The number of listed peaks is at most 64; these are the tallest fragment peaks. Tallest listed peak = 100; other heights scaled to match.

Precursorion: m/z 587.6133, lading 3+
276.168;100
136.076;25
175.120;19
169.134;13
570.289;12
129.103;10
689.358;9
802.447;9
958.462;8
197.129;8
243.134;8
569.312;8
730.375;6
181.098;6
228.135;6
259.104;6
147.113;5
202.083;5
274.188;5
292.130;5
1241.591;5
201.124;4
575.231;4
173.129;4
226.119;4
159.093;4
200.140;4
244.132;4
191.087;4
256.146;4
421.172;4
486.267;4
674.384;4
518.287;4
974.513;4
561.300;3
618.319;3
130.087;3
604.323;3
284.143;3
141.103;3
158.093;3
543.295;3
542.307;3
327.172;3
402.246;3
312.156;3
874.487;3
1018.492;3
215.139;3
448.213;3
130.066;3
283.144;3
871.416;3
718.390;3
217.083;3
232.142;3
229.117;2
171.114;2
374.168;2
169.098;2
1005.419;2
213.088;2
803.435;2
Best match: YQEVPWSASSLHDNK - good
Modifications: none
Molecular formula: C78H113N21O26
Calculated monoisotopic mass: 1759.8166 Da
Precursor mass error: +0.9 ppm
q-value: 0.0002
Species: Streptomyces rimosus
Order taken from the database: Y1-Q2, P5-W6, S7-N14
Ion assignments:
276.168;100 "none"
136.076;25 "imm(Y)"
175.120;19 "none"
169.134;13 "none"
570.289;12 "none"
129.103;10 "y1-H2O+"
689.358;9 "none"
802.447;9 "none"
958.462;8 "y9+"
197.129;8 "none"
243.134;8 "none"
569.312;8 "none"
730.375;6 "none"
181.098;6 "none"
228.135;6 "none"
259.104;6 "none"
147.113;5 "y1+"
202.083;5 "none"
274.188;5 "none"
292.130;5 "b2+"
1241.591;5 "y11+"
201.124;4 "none"
575.231;4 "none"
173.129;4 "none"
226.119;4 "none"
159.093;4 "imm(W)"
200.140;4 "none"
244.132;4 "y2-NH3+"
191.087;4 "none"
256.146;4 "none"
421.172;4 "b3+"
486.267;4 "none"
674.384;4 "none"
518.287;4 "none"
974.513;4 "none"
561.300;3 "none"
618.319;3 "none"
130.087;3 "y1-NH3+"
604.323;3 "none"
284.143;3 "none"
141.103;3 "none"
158.093;3 "none"
543.295;3 "none"
542.307;3 "none"
327.172;3 "none"
402.246;3 "none"
312.156;3 "none"
874.487;3 "none"
1018.492;3 "none"
215.139;3 "none"
448.213;3 "none"
130.066;3 "none"
283.144;3 "none"
871.416;3 "none"
718.390;3 "none"
217.083;3 "none"
232.142;3 "none"
229.117;2 "none"
171.114;2 "none"
374.168;2 "none"
169.098;2 "none"
1005.419;2 "none"
213.088;2 "none"
803.435;2 "none"

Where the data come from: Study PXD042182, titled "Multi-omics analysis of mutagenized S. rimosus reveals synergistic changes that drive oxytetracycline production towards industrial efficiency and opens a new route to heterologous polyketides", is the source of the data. Source species: Streptomyces rimosus subsp. rimosus. The digesting enzyme was trypsin. Tandem mass spectra were obtained on Q Exactive HF. Where isotope peaks gave a fragment's charge, it was converted to its singly charged m/z.